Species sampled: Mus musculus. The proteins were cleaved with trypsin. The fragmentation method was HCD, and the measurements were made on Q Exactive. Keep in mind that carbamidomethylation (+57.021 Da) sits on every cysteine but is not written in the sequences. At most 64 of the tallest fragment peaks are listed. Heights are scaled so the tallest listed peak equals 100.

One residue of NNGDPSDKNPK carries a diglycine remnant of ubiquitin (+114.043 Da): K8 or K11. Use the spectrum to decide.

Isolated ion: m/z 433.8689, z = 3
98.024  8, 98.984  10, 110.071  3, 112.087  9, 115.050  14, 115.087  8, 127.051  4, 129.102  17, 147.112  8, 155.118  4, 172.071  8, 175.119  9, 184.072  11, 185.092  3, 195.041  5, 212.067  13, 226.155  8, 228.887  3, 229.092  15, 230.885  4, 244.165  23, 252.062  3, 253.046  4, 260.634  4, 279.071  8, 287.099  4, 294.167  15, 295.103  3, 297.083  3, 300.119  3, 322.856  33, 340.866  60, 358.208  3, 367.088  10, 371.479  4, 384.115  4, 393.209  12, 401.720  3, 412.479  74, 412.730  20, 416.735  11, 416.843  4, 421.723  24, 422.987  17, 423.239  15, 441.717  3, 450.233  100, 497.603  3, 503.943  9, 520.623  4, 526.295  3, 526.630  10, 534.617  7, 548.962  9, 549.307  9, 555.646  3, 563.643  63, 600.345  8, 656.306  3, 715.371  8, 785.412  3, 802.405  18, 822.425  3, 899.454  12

Evidence: y1 at 147.112 and y2 at 244.165. Fits K8. Does not fit K11. It sits on K8: NNGDPSDK(+114.04)NPK.

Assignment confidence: confident
Peak labels:
- 129.102: y1-H2O
- 147.112: y1
- 212.067: b2-NH3
- 226.155: y2-H2O
- 229.092: b2
- 244.165: y2
- 287.099: internal NGD
- 300.119: internal DPS
- 358.208: y3
- 384.115: b4-NH3
- 441.717: y7-NH3++
- 450.233: y7++
- 600.345: y4
- 715.371: y5
- 802.405: y6
- 899.454: y7